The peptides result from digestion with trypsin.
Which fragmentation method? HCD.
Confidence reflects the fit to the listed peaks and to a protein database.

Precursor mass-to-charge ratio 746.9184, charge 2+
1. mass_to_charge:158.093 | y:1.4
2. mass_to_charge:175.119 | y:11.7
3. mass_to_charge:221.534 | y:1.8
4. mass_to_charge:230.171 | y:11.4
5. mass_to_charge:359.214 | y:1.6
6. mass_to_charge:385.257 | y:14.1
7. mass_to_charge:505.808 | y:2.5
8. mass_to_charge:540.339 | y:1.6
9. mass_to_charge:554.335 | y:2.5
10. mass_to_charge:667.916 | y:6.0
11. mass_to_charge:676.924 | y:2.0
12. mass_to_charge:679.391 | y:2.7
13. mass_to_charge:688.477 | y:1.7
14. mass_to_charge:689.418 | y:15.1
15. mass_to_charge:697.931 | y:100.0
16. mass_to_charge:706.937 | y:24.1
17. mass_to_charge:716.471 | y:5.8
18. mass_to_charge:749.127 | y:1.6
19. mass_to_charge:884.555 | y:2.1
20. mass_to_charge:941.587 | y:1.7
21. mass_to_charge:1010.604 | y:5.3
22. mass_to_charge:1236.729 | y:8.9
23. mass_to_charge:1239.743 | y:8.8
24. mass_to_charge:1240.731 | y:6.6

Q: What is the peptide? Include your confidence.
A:
1) [TMT6plex]-EK[TMT6plex]PAGS[Phospho]PIR (very strong)

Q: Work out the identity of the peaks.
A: y1-NH3 at 158.093 | y1 at 175.119 | tag ion at 230.171 | b1 at 359.214 | y3 at 385.257 | b6-H3PO4(2+) at 505.808 | b7-H3PO4(2+) at 554.335 | y7-H3PO4 at 679.391 | a2 at 688.477 | precursor-H3PO4(2+) at 697.931 | b2 at 716.471 | b4 at 884.555 | b5 at 941.587 | b6-H3PO4 at 1010.604

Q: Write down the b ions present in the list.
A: b1, b2, b4 and b5.